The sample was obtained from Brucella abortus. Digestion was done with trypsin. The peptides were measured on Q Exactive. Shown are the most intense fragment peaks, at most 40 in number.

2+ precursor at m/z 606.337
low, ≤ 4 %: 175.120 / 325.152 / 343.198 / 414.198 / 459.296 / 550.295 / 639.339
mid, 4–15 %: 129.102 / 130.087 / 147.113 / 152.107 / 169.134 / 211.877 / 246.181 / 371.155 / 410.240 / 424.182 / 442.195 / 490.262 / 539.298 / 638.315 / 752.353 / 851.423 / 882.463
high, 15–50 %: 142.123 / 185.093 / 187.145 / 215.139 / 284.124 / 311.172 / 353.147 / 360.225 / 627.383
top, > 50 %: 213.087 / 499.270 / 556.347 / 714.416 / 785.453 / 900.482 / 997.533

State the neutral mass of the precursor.
Subtract 1.00728 from the m/z and multiply the result by 2: 1210.659 Da.

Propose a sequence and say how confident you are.
LTPDASAPVNVK, probability 0.99

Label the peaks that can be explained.
y1-H2O at 129.10; y1-NH3 at 130.09; y1 at 147.11; internal PD-CO at 185.09; a2 at 187.15; internal PD at 213.09; b2 at 215.14; y2 at 246.18; internal PDA at 284.12; internal PVN at 311.17; y3-NH3 at 343.20; y3 at 360.23; internal PDAS at 371.16; internal PVNV at 410.24; internal PDASA at 442.20; y4 at 459.30; y10-H2O++ at 490.26; y10++ at 499.27; y5 at 556.35; y6 at 627.38; b7-H2O at 638.32; y7 at 714.42; y8 at 785.45; y9-H2O at 882.46; y9 at 900.48; y10 at 997.53

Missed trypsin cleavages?
No, none.

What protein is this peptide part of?
Glutamine synthetase family protein (BruAb2_0464, Q578P8), residues 340 to 351.